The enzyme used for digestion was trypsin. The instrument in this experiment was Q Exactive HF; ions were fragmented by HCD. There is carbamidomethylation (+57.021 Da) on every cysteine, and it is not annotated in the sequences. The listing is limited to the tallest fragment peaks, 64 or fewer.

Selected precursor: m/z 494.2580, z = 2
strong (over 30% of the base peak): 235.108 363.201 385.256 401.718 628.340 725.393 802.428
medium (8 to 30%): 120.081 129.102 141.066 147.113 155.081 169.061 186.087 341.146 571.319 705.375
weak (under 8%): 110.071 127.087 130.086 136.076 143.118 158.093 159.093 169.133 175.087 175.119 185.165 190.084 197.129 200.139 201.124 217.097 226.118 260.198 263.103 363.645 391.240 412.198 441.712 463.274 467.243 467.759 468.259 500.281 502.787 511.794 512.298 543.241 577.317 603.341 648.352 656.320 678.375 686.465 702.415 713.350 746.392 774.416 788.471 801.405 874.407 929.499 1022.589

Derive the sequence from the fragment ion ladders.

In neutral form, the 2+ precursor at m/z 494.2580 has a mass of 986.501 Da.

Start at 19.018 (water plus a proton) and follow the y series from the C-terminus:
y1 147.113: +128.095 = K
y2 260.198: +113.085 = L/I
y3 391.240: +131.042 = M
y4 577.317: +186.077 = W
y5 648.352: +71.035 = A
y6 705.375: +57.023 = G
y7 802.428: +97.053 = P
From the last y ion to the intact peptide (MH+): 185.08 = a gap consistent with A + N, or G + Q

Putting the steps together: <gap 185.08>PGAWMLK. This is not a full sequence. I and L are not distinguished.

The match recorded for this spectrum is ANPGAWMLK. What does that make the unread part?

Gap 185.08 -> AN (185.080)
Whole peptide: calculated 986.501 Da, measured 986.501.

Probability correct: 99%
Assignments: 129.102 y1-H2O | 130.086 y1-NH3 | 147.113 y1 | 158.093 a2 | 159.093 imm(W) | 169.061 b2-NH3 | 186.087 b2 | 226.118 PGA internal | 260.198 y2 | 391.240 y3 | 401.718 y7^2 | 412.198 PGAW internal | 543.241 PGAWM internal | 577.317 y4 | 648.352 y5 | 656.320 PGAWML internal | 705.375 y6 | 802.428 y7
Another precursor seems to contribute: DFPGADPLR, charge 2, m/z 494.25; its peaks: 175.119 y1 | 263.103 b2 | 385.256 y3 | 500.281 y4 | 571.319 y5 | 628.340 y6 | 725.393 y7